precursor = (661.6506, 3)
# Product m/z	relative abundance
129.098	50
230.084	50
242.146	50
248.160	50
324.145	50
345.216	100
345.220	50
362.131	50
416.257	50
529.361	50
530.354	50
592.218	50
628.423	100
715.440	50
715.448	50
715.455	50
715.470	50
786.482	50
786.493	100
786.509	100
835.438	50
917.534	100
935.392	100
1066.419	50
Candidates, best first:
1. VM[Oxidation]DITDEDMMASVIAGIR - 0.75
2. VMDITDEDM[Oxidation]MASVIAGIR - 0.15
The doubt is over which residue is modified.
From protein: 60S acidic ribosomal protein P0 (CHLRE_12g520500v5, A8J5Z0)
Taxon: Chlamydomonas reinhardtii
Precursor neutral mass: 1981.930 Da
Interpreted peaks for the first candidate: y6 628.423, y9 917.534, y3 345.220, b3 362.131, y4 416.257, y7 715.448, y8 786.482, b9 1066.419

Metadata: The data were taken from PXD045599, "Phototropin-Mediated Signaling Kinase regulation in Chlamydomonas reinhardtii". The origin of the sample is Chlamydomonas reinhardtii. The digestion used trypsin. What were the spectra measured on? TripleTOF 5600.